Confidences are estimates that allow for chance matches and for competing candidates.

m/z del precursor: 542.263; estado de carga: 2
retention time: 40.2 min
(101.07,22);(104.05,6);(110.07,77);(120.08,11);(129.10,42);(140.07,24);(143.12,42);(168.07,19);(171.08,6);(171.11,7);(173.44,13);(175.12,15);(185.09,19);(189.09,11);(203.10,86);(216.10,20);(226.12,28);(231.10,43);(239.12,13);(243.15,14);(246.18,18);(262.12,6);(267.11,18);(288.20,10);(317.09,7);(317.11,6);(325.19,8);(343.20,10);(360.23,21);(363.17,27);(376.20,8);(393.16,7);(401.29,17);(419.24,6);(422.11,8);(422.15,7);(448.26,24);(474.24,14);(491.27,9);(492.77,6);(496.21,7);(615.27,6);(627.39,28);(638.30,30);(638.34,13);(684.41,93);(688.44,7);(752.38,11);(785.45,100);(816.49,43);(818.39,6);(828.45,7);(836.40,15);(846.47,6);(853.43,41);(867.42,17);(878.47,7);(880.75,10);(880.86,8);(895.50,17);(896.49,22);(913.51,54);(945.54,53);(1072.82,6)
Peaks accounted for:
- y2, 246.18
- y3, 360.23
- y4, 491.27
- y5, 638.34
- y6, 752.38
- y7, 853.43
- b2, 231.10
- y3-NH3, 343.20
- y4-NH3, 474.24
- y7-NH3, 836.40
- a2, 203.10
- internal TNF, 363.17
- internal NFM, 393.16
- imm(M), 104.05
- imm(F), 120.08
Shortlist:
1. TETNFMNKV, 0.99
Formula: C46H74N12O16S; Explained intensity: 24%; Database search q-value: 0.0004; Protein's organism: Homo sapiens; Precursor neutral mass: 1082.511 Da

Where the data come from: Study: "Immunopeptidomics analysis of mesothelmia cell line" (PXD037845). Derived from Homo sapiens. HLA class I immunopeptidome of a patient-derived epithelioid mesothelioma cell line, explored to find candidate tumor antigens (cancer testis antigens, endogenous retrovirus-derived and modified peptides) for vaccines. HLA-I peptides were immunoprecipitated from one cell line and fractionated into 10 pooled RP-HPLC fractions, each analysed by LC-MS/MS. Data were acquired on peptides that had not been treated with a protease. Analysis was carried out on Orbitrap Fusion.